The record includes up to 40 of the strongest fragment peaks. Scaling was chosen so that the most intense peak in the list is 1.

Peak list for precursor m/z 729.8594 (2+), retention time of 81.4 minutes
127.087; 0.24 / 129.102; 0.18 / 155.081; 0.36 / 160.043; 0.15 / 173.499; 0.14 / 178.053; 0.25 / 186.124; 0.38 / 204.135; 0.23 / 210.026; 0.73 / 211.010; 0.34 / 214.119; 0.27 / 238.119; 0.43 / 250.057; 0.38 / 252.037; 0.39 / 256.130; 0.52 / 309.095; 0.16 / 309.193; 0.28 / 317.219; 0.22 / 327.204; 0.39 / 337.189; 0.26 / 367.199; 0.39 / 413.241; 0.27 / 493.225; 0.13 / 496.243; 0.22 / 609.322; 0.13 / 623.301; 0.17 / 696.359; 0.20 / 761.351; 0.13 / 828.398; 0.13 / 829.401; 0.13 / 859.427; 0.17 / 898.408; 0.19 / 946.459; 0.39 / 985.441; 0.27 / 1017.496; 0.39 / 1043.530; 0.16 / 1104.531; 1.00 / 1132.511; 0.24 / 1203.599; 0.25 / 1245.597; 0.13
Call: GPTVSASYSLEYGK (99%)
Error: +0.3 ppm
Share of listed intensity explained: 50%
Organism: Mus musculus
Observed mass: 1457.704 Da
Residues the ladder does not order: G1-P2, G13-K14
Peak identities: y10+ (1104.531), b3+ (256.130), b3-H2O+ (238.119), y8+ (946.459), y9+ (1017.496), y3+ (367.199), y2-H2O+ (186.124), b2+ (155.081), b4-H2O+ (337.189), y11+ (1203.599), a2+ (127.087), y2+ (204.135), y4+ (496.243), y6+ (696.359), y1-H2O+ (129.102), y7+ (859.427), y5+ (609.322)

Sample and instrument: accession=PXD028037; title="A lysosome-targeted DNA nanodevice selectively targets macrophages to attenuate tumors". Sample from Mus musculus. The proteins underwent trypsin digestion. Spectra were recorded on Orbitrap Fusion Lumos using HCD fragmentation.